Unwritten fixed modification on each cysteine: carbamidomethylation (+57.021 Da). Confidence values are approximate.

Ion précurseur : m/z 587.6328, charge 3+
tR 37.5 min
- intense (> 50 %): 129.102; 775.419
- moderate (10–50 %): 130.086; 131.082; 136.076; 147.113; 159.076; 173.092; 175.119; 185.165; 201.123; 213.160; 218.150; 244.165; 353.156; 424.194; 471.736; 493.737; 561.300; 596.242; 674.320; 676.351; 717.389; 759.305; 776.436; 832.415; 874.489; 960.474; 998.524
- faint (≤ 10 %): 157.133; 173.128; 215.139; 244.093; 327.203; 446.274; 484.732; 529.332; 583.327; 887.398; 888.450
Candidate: SAGHAGDYKVVSLEEAK (near certain)
Modified residues: none | Monoisotopic mass: 1759.8741 Da | Intensity explained: 63% | Source protein: Fructose-bisphosphate aldolase (fba, A8B2U2) | Taxon: Giardia intestinalis | Precursor neutral mass: 1759.877 Da | Residues whose order the peaks leave open: S1-A2, G3-H4, G6-D7, S12-E15
Annotated peaks: 147.113: y1, 218.150: y2, 676.351: y6, 775.419: y7, 874.489: y8, 583.327: y10^2, 159.076: b2, 353.156: b4, 424.194: b5, 596.242: b7, 759.305: b8, 887.398: b9, 493.737: b10^2, 129.102: y1-H2O, 130.086: y1-NH3, 201.123: y2-NH3, 484.732: b10-H2O^2, 131.082: a2, 244.093: int(AGD), 136.076: immonium Y

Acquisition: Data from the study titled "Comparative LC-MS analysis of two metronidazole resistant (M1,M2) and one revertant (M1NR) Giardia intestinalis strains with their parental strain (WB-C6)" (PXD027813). Organism(s): Giardia lamblia ATCC 50803. Recorded for this sample: material: trophozoite cells; medium: TYI-S-33; strain: WB-C6; genotype: parental, metronidazole sensitive. The protease used was trypsin. Mass spectrometer: Q Exactive Plus. Fragmentation method: HCD.